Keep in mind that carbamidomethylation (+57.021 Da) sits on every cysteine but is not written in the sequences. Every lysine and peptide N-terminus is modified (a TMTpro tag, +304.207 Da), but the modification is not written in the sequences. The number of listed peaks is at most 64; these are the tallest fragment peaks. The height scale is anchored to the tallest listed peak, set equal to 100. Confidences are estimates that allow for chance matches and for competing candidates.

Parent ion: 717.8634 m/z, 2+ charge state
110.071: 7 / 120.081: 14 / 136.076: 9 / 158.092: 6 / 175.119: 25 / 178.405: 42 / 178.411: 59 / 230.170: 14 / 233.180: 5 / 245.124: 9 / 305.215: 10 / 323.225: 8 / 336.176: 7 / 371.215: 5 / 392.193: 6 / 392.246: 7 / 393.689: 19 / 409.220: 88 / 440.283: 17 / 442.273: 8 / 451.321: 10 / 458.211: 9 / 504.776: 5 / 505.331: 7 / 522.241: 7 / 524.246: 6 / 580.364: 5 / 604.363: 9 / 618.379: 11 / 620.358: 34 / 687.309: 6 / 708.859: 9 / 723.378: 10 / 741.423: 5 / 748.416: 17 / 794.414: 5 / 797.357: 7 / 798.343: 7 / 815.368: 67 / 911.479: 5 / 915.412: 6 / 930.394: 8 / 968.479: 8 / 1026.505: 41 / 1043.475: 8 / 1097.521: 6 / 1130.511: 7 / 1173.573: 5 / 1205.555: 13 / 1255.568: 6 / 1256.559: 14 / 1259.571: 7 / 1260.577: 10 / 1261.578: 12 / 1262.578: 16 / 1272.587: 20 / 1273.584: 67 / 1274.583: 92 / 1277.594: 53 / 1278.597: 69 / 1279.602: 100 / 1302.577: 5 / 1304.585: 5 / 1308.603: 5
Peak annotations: 175.119 [y1] | 409.220 [y3] | 524.246 [y4] | 687.309 [y5] | 815.368 [y6] | 930.394 [y7] | 1043.475 [y8] | 522.241 [y8++] | 392.246 [b1] | 505.331 [b2] | 620.358 [b3] | 748.416 [b4] | 911.479 [b5] | 1026.505 [b6] | 1173.573 [b7] | 158.092 [y1-NH3] | 245.124 [y2-NH3] | 392.193 [y3-NH3] | 797.357 [y6-H2O] | 798.343 [y6-NH3] | 708.859 [p-H2O++] | 120.081 [imm(F)] | 136.076 [imm(Y)] | 305.215 [whole tag]
Ranked matches: {"SLDQYDFSR": 0.99}
Mass error: +0.8 ppm | Explained intensity: 34% | Bond coverage: 8 of 8 | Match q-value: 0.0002 | Observed mass: 1433.712 Da

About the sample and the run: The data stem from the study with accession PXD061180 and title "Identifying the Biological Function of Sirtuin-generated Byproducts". This sample is of Homo sapiens origin. Sample details: strain: HCT116; material: cell lysate; extract: soluble fraction after 48-58 °C heat gradient; multiplexed treatments: water control, O-acetyl-ADP-ribose, ADP-ribose, nicotinamide, NAD, AMP (1 mM each). Proteins were proteolysed with trypsin. MS instrument: Orbitrap Fusion Lumos | fragmentation: HCD.